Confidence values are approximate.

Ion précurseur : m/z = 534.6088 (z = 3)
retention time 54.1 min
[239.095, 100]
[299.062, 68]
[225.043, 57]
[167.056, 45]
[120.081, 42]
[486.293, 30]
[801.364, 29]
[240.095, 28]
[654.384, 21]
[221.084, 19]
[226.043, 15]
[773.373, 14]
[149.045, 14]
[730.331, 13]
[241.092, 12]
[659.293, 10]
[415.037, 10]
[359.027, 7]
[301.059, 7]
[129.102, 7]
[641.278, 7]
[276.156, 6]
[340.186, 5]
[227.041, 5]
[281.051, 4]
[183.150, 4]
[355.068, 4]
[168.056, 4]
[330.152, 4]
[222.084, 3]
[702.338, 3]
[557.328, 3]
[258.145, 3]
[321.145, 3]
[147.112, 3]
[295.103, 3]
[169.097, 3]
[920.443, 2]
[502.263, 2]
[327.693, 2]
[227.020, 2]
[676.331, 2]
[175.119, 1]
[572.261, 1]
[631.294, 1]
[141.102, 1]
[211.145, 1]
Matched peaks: y1 at 147.112 | y2 at 276.156 | y4 at 486.293 | y5 at 557.328 | y6 at 654.384 | y6++ at 327.693 | b4 at 572.261 | b5 at 659.293 | b5++ at 330.152 | b6 at 730.331 | b7 at 801.364 | y1-H2O at 129.102 | y2-H2O at 258.145 | b5-H2O at 641.278 | b5-H2O++ at 321.145 | a5 at 631.294 | a6 at 702.338 | a7 at 773.373 | internal-PIE at 340.186 | imm F at 120.081
Shortlist:
  [Acetyl]-C[Carbamidomethyl]RVNSAAFPAPIEK: 80%
Neutral mass: 1600.805 Da

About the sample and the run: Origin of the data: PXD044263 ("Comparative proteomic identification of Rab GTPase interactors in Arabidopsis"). Taxonomy: Arabidopsis thaliana. Conditions of this sample: strain: Col-0; material: roots; treatment: naphthyl acetic acid; dose: 5 µM; time: 3 days after treatment (17 days growth); medium: 0.3x Murashige and Skoog, 1% sucrose, liquid; extract: anti-GFP co-immunoprecipitation of crosslinked microsomes. Cleaved with trypsin. The measurements were made on Q Exactive.